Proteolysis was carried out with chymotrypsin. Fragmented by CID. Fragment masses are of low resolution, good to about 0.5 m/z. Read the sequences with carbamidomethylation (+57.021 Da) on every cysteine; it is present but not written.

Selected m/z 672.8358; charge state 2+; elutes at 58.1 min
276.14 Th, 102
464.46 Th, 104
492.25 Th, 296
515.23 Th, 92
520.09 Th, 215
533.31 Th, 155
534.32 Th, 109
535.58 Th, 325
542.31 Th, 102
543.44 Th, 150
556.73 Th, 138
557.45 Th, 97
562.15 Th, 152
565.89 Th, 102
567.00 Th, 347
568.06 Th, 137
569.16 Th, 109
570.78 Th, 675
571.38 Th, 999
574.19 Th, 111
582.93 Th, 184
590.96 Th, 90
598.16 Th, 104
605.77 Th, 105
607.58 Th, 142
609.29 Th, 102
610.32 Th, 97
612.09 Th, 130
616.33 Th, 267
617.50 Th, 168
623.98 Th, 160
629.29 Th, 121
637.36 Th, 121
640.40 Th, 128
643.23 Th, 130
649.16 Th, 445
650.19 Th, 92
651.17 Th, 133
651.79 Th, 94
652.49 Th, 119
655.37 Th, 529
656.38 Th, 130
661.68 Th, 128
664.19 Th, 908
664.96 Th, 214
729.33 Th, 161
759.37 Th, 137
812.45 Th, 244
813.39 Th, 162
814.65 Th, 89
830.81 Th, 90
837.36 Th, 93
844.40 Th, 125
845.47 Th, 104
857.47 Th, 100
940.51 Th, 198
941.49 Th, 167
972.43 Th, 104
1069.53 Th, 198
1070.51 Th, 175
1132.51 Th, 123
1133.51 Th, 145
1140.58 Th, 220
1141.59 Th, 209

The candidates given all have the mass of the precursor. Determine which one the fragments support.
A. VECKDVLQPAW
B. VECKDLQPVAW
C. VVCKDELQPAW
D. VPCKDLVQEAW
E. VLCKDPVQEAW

Candidate E, VLCKDPVQEAW. Matched ions (b and y): 7 for A, 5 for B, 8 for C, 8 for D and 14 for E.

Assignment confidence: 99%
Fragment annotation:
276.14  y2
533.31  y4
729.33  y6
844.40  y7
972.43  y8
1132.51  y9
567.00  y9++
616.33  b5
812.45  b7
940.51  b8
1069.53  b9
535.58  b9++
1140.58  b10
570.78  b10++
515.23  y4-H2O
664.19  precursor-H2O++
813.39  b7 iso1